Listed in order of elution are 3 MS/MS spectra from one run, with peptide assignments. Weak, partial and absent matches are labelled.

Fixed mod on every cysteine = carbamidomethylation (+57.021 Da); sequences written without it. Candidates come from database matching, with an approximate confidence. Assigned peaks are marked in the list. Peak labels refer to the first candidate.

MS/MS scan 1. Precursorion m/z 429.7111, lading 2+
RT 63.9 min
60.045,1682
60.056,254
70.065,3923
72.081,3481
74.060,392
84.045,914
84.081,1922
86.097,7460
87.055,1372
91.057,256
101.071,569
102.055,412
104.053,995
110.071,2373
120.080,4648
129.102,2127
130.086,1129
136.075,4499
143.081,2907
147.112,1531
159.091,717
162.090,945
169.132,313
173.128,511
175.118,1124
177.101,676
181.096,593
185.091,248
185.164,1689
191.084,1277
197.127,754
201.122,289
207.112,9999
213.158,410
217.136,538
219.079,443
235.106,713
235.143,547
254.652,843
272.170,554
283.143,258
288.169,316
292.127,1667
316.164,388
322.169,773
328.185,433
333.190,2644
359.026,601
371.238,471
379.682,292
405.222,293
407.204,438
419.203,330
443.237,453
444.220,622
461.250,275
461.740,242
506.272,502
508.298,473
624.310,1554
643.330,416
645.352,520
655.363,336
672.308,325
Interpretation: no reliable match

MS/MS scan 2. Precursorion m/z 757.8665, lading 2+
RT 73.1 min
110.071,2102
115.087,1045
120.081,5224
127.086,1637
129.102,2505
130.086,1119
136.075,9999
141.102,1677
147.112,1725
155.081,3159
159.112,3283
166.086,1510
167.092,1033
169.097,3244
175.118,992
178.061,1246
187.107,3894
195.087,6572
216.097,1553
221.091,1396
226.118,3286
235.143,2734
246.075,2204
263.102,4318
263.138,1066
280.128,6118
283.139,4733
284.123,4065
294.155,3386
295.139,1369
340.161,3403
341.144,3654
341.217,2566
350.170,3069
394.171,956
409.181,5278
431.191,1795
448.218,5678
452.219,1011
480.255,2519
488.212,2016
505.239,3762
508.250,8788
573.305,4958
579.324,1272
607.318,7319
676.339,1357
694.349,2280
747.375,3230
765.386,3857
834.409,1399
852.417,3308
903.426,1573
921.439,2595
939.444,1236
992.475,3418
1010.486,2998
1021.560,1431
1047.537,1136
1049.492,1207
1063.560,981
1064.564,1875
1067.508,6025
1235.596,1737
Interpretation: unknown

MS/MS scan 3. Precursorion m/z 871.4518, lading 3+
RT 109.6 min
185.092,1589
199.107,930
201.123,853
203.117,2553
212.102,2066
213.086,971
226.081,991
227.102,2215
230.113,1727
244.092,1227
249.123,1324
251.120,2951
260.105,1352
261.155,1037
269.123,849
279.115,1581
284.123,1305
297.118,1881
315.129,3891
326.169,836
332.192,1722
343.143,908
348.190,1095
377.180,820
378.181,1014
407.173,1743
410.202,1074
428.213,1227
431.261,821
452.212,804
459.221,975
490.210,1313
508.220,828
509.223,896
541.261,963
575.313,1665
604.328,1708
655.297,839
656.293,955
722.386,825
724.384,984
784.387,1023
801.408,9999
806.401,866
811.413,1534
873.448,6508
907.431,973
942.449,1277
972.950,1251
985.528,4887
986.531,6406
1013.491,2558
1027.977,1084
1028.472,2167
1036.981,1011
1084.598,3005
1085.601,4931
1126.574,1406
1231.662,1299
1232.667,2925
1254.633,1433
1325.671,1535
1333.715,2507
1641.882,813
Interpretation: not identified

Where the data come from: Origin (species): Sparus aurata. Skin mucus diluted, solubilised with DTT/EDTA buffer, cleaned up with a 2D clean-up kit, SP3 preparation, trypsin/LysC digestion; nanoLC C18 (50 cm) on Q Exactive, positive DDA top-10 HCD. Sample details: material: skin mucus; treatment: hypoxia. Peptides were generated by digestion with trypsin. These spectra were measured on Q Exactive.